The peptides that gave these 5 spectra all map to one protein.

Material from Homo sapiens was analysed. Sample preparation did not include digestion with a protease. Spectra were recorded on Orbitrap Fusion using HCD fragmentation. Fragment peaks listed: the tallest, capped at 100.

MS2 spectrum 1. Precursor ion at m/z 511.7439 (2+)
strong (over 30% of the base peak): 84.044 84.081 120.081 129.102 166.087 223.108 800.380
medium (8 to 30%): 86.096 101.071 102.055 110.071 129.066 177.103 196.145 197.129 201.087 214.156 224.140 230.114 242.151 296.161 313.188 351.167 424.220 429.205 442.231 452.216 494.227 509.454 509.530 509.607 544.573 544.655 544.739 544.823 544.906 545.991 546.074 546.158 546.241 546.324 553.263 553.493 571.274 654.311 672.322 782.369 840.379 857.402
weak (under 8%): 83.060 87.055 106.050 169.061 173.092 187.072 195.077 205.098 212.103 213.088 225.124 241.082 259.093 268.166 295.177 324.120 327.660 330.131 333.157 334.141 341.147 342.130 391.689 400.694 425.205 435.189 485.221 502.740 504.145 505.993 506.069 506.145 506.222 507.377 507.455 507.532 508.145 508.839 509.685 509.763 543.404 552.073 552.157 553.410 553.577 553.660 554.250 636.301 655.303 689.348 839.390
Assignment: QLAEETQGF
Confidence in the match: almost certain
Runners-up: none in contention
Peak assignments: 120.08 = immonium F; 166.09 = y1; 223.11 = y2; 800.38 = b7; 84.04 = immonium E-H2O; 857.40 = b8; 101.07 = a1; 571.27 = b5; 782.37 = b7-H2O; 86.10 = immonium L/I; 672.32 = b6; 201.09 = int. AE; 654.31 = b6-H2O; 214.16 = a2; 242.15 = b2; 424.22 = b4-H2O; 553.26 = b5-H2O; 102.06 = immonium E; 840.38 = b8-NH3; 224.14 = b2-H2O; 313.19 = b3; 442.23 = b4; 351.17 = y3; 230.11 = int. TQ; 452.22 = y4; 296.16 = b3-NH3; 295.18 = b3-H2O; 502.74 = prec-H2O 2+; 839.39 = b8-H2O; 212.10 = int. TQ-H2O; 333.16 = y3-H2O; 330.13 = int. AEE; 334.14 = y3-NH3; 225.12 = b2-NH3; 435.19 = y4-NH3; 241.08 = int. EE-H2O; 173.09 = int. AE-CO; 259.09 = int. EE; 425.21 = b4-NH3; 554.25 = b5-NH3; 205.10 = y2-H2O

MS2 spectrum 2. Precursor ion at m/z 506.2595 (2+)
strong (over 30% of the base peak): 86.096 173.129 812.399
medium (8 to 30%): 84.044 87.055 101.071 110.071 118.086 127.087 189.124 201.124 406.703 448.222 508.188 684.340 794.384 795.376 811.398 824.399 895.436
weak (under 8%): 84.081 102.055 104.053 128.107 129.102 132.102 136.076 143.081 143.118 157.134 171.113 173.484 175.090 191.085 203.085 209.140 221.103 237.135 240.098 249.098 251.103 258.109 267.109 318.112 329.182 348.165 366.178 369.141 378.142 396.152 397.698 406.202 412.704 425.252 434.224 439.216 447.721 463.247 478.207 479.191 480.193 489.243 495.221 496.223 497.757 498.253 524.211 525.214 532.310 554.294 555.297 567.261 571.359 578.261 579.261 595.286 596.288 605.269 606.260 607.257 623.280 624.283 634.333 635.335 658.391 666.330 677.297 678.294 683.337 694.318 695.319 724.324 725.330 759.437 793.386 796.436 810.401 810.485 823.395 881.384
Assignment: SLQEEHVAV
Confidence in the match: almost certain
Runners-up: none in contention
Peak assignments: 173.13 = a2; 86.10 = immonium L/I; 110.07 = immonium H; 201.12 = b2; 118.09 = y1; 101.07 = immonium Q; 811.40 = y7; 84.04 = immonium E-H2O; 189.12 = y2; 396.15 = int. EEH; 683.34 = y6; 329.18 = b3; 524.21 = int. QEEH; 378.14 = int. EEH-H2O; 406.20 = y7 2+; 425.25 = y4; 171.11 = y2-H2O; 495.22 = int. EEHV; 366.18 = int. EHV; 554.29 = y5; 793.39 = y7-H2O; 447.72 = b8 2+; 102.06 = immonium E; 348.17 = int. EHV-H2O; 823.40 = b7; 724.32 = b6

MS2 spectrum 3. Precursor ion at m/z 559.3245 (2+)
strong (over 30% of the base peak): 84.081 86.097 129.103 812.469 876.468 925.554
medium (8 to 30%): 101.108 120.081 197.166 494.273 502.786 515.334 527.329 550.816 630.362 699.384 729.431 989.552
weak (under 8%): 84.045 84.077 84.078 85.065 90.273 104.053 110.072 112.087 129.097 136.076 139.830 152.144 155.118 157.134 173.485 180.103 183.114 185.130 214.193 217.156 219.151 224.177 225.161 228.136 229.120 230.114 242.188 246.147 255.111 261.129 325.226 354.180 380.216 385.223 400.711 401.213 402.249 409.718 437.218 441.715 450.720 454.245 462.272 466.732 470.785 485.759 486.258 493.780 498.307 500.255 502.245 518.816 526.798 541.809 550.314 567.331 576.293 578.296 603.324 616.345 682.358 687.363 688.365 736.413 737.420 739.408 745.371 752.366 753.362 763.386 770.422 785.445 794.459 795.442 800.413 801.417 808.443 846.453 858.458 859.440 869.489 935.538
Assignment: KIM(+15.99)VDRINL
Confidence in the match: almost certain
Runners-up: none in contention
Peak assignments: 84.08 = immonium K-NH3; 812.47 = y7-CH4SO; 876.47 = y7; 925.55 = y8-CH4SO; 86.10 = immonium L/I; 527.33 = prec-CH4SO 2+; 729.43 = y6; 989.55 = y8; 515.33 = y4; 550.82 = prec-NH3 2+; 630.36 = y5; 101.11 = a1; 242.19 = b2; 493.78 = b8 2+; 224.18 = b2-H2O; 214.19 = a2; 246.15 = y2; 112.09 = immonium R-NH3; 325.23 = b3-CH4SO; 385.22 = int. DRI; 225.16 = b2-NH3; 380.22 = b6 2+; 498.31 = y4-NH3; 603.32 = b5; 229.12 = y2-NH3; 858.46 = y7-H2O; 859.44 = y7-NH3; 228.14 = y2-H2O; 104.05 = immonium M

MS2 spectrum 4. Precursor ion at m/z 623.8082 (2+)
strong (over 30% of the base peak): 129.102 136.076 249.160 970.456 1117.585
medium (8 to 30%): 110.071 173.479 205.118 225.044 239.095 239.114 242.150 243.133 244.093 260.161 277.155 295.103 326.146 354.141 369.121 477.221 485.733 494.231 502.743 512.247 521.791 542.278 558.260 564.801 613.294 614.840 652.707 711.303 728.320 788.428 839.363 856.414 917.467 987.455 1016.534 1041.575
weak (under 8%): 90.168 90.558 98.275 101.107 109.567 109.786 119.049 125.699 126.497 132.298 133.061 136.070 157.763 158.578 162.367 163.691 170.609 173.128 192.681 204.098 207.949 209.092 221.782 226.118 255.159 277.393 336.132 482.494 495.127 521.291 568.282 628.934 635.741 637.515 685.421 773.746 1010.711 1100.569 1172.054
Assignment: YLNKDTHDQL
Confidence in the match: almost certain
Runners-up: none in contention
Peak assignments: 136.08 = immonium Y; 249.16 = a2; 970.46 = y8; 558.26 = b9 2+; 277.16 = b2; 494.23 = b8 2+; 354.14 = int. DTH; 110.07 = immonium H; 987.46 = b8; 242.15 = y2-H2O; 243.13 = y2-NH3; 728.32 = y6; 244.09 = int. DQ; 613.29 = y5; 542.28 = y9 2+; 512.25 = y4; 856.41 = y7; 485.73 = y8 2+; 477.22 = y8-NH3 2+; 260.16 = y2; 239.11 = int. TH; 336.13 = int. DTH-H2O; 101.11 = immonium K
Probably co-isolated: KTVEGRELQSV, charge 2, m/z 623.35; its peaks: 205.12 = y2; 788.43 = y7; 917.47 = y8; 1016.53 = y9; 1041.58 = b9; 1117.59 = y10

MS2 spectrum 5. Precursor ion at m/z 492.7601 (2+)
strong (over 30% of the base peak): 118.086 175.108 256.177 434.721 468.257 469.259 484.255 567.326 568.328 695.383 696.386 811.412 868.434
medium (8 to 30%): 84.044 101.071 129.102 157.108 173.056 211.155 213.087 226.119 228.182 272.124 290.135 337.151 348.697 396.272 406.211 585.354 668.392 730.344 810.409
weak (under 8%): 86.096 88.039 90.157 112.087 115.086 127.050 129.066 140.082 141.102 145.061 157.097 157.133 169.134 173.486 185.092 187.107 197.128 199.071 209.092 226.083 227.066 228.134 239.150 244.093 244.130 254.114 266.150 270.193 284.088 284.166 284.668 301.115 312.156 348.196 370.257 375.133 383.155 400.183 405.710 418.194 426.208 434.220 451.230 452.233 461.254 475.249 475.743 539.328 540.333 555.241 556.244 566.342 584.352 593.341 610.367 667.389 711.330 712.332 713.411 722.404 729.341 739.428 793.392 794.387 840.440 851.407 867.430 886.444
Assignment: RVPDVQDGV
Confidence in the match: almost certain
Runners-up: none in contention
Peak assignments: 468.26 = b4; 175.11 = y2; 118.09 = y1; 256.18 = b2; 567.33 = b5; 695.38 = b6; 290.14 = y3; 84.04 = immonium Q-NH3; 101.07 = immonium Q; 228.18 = a2; 226.12 = b4-NH3 2+; 272.12 = y3-H2O; 810.41 = b7; 112.09 = immonium R-NH3; 418.19 = y4; 400.18 = y4-H2O; 667.39 = a6; 867.43 = b8; 451.23 = b4-NH3; 729.34 = y7; 239.15 = b2-NH3; 312.16 = int. VPD; 88.04 = immonium D; 157.10 = y2-H2O; 348.20 = b6 2+; 434.22 = b8 2+; 284.17 = b5 2+; 555.24 = int. PDVQD; 405.71 = b7 2+; 301.12 = int. QDG; 711.33 = y7-H2O; 539.33 = a5

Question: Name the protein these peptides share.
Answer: Plectin (PLEC, Q15149).